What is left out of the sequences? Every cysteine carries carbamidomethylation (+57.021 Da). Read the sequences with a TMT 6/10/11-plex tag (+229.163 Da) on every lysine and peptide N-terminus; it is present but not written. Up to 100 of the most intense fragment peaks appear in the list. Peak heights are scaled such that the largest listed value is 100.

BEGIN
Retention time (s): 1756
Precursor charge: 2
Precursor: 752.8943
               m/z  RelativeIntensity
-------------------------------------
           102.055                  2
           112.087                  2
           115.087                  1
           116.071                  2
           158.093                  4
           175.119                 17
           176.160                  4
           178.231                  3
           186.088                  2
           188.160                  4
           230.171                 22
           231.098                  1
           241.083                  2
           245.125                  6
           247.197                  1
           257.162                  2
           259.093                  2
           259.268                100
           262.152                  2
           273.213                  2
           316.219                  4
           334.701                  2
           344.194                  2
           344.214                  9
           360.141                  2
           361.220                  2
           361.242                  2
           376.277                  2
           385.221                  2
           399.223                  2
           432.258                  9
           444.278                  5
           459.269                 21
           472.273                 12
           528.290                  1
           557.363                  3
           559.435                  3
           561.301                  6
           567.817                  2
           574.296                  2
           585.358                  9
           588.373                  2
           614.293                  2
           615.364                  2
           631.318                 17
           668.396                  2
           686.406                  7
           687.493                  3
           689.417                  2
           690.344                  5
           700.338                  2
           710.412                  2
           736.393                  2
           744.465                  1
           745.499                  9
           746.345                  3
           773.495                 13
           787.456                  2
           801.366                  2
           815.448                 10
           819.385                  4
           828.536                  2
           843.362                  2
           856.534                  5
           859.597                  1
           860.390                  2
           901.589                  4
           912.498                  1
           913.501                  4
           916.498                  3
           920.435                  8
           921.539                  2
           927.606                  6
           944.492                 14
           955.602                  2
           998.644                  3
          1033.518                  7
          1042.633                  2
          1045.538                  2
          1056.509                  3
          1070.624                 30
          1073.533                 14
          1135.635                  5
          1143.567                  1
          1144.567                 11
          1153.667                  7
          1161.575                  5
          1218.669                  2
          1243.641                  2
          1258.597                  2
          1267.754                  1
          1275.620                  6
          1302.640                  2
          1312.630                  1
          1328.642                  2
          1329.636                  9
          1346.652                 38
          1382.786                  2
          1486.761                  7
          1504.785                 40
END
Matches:
#1 NQLTEEEAVSR (prob. 0.99)
Modified residues: only the fixed ones
Elemental formula: C59[13C]4H106N17[15N]O24
Calculated monoisotopic mass: 1503.7732 Da
Bond coverage: 10 of 10
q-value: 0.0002
From protein: Dephospho-CoA kinase (coaE, O34932)
Position in protein: 148-158
Organism: Bacillus subtilis
Precursor neutral mass: 1503.774 Da
Assignments: 175.119 (y1); 262.152 (y2); 361.220 (y3); 432.258 (y4); 561.301 (y5); 690.344 (y6); 819.385 (y7); 920.435 (y8); 1033.518 (y9); 1161.575 (y10); 344.214 (b1); 472.273 (b2); 585.358 (b3); 686.406 (b4); 815.448 (b5); 944.492 (b6); 1073.533 (b7); 1144.567 (b8); 1243.641 (b9); 158.093 (y1-NH3); 245.125 (y2-NH3); 344.194 (y3-NH3); 1143.567 (y10-H2O); 668.396 (b4-H2O); 1056.509 (b7-NH3); 316.219 (a1); 444.278 (a2); 557.363 (a3); 787.456 (a5); 916.498 (a6); 1045.538 (a7); 1504.785 (prec); 360.141 (int(TEE)); 102.055 (imm. E); 112.087 (imm. R-NH3); 230.171 (intact tag)

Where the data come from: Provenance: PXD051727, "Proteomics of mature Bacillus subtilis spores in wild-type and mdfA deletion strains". The sample was prepared from Bacillus subtilis PY79. Conditions of this sample: strain: PY79; material: mature spores; extract: high pH reversed-phase peptide fraction; fraction: 1. Proteins were subjected to digestion with trypsin. MS/MS acquired on Orbitrap Fusion.